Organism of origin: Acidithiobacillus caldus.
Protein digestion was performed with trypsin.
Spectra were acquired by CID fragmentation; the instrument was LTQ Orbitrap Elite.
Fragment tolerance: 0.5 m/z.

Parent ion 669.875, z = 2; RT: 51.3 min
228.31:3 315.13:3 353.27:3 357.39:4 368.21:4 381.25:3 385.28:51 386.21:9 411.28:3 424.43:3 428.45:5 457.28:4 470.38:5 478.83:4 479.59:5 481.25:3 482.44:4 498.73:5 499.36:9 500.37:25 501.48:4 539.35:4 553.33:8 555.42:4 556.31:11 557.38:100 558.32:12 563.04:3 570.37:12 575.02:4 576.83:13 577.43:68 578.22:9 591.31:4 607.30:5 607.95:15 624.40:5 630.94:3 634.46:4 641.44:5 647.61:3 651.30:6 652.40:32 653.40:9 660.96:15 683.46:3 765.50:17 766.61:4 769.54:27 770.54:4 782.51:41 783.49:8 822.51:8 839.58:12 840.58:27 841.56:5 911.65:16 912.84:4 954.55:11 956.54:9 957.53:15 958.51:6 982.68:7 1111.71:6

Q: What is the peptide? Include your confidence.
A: INEAAAVLGDPLR
Chance of being right: 99%

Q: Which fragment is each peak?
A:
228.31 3 b2
315.13 3 ?
353.27 3 ?
357.39 4 b3
368.21 4 y3-NH3
381.25 3 ?
385.28 51 y3
386.21 9 y3 iso1
411.28 3 b4-NH3
424.43 3 ?
428.45 5 ?
457.28 4 ?
470.38 5 ?
478.83 4 ?
479.59 5 ?
481.25 3 b5-H2O
482.44 4 ?
498.73 5 ?
499.36 9 b5
500.37 25 y4
501.48 4 y4 iso1
539.35 4 y5-H2O
553.33 8 b6-NH3
555.42 4 ?
556.31 11 y11^2+
557.38 100 y5
558.32 12 y5 iso1
563.04 3 ?
570.37 12 b6
575.02 4 ?
576.83 13 ?
577.43 68 ?
578.22 9 ?
591.31 4 ?
607.30 5 ?
607.95 15 ?
624.40 5 ?
630.94 3 ?
634.46 4 ?
641.44 5 a7
647.61 3 ?
651.30 6 ?
652.40 32 b7-NH3
653.40 9 ?
660.96 15 parent-H2O^2+
683.46 3 ?
765.50 17 b8-NH3
766.61 4 b8-NH3 iso1
769.54 27 y7
770.54 4 y7 iso1
782.51 41 b8
783.49 8 b8 iso1
822.51 8 b9-NH3 or y8-H2O
839.58 12 b9
840.58 27 y8
841.56 5 y8 iso1
911.65 16 y9
912.84 4 y9 iso1
954.55 11 b10
956.54 9 ?
957.53 15 ?
958.51 6 ?
982.68 7 y10
1111.71 6 y11

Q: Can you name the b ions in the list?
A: b2, b3, b5, b6, b8, b9 and b10.

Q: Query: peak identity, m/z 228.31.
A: Peak at m/z 228.31, assigned b2: the first 2 residues (IN), charge 1+.

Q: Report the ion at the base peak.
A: mz=557.38; ion=y5; description=the last 5 residues (GDPLR), charge 1+

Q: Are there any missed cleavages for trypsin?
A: Zero missed sites.